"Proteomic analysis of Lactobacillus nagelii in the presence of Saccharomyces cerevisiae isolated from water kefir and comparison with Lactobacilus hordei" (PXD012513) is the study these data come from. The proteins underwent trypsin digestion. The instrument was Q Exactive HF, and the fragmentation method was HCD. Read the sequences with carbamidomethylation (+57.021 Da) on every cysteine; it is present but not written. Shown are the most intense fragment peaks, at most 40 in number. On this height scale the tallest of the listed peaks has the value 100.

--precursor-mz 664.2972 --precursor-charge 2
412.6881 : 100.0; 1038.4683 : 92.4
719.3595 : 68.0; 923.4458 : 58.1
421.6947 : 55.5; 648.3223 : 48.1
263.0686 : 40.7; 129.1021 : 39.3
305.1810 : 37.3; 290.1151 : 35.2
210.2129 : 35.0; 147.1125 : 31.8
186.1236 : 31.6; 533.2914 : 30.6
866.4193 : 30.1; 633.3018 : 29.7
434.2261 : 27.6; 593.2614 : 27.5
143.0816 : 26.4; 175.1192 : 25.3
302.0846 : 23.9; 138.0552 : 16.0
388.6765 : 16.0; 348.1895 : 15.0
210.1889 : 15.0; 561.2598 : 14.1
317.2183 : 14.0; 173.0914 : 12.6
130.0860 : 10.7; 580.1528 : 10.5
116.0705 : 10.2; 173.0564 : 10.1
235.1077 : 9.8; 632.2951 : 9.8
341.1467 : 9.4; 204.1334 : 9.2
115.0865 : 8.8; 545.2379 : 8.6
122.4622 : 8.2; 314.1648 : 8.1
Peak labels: 115.09 is a2, 129.10 is y1-H2O, 130.09 is y1-NH3, 143.08 is b2, 147.11 is y1, 173.06 is int DG, 263.07 is int M[Oxidation]D, 290.12 is b3, 305.18 is y3, 341.15 is b4-CH4SO, 434.23 is y4, 533.29 is y5, 545.24 is b6-CH4SO, 561.26 is y11-CH4SO(2+), 593.26 is y11(2+), 632.30 is p-CH4SO(2+), 648.32 is y6, 719.36 is y7, 866.42 is y8, 923.45 is y9, 1038.47 is y10
Match: AAM[Oxidation]DGFADVEGTK, high
Mods: oxidation on M3
Molecular formula: C55H86N14O22S
Share of listed intensity explained: 60%
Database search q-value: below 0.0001
Protein match: Threonine synthase (BSQ49_00340, A0A3S6QLX5)
Taxon: Liquorilactobacillus hordei
Measured neutral mass: 1326.580 Da
Order not fixed by the main ion series: G11-T12